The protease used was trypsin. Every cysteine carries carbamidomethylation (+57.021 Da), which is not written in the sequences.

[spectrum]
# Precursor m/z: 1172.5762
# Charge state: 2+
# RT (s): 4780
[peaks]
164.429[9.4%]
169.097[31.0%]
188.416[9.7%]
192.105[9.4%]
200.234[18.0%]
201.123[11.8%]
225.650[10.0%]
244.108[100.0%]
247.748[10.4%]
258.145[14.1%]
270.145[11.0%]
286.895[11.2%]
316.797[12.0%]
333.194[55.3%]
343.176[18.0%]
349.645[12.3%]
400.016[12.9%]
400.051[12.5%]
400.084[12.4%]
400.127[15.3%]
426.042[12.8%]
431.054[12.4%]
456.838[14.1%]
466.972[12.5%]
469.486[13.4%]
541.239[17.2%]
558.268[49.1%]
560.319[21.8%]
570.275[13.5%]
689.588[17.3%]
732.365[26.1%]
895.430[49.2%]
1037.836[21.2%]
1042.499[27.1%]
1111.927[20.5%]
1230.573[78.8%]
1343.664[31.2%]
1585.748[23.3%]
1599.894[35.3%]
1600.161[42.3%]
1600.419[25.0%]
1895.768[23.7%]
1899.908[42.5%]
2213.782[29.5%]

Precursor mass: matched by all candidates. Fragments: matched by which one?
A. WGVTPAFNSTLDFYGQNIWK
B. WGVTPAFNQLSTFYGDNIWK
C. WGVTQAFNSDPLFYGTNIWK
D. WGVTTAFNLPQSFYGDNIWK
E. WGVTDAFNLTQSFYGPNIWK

B.

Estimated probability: 99%
Annotation: internal PA 169.097, internal VT 201.123, b2 244.108, internal GVT 258.145, internal TPA 270.145, y2 333.194, b3 343.176, internal PAFNQ 558.268, y4 560.319, y6 732.365, y7 895.430, y8 1042.499, y10 1230.573, y11 1343.664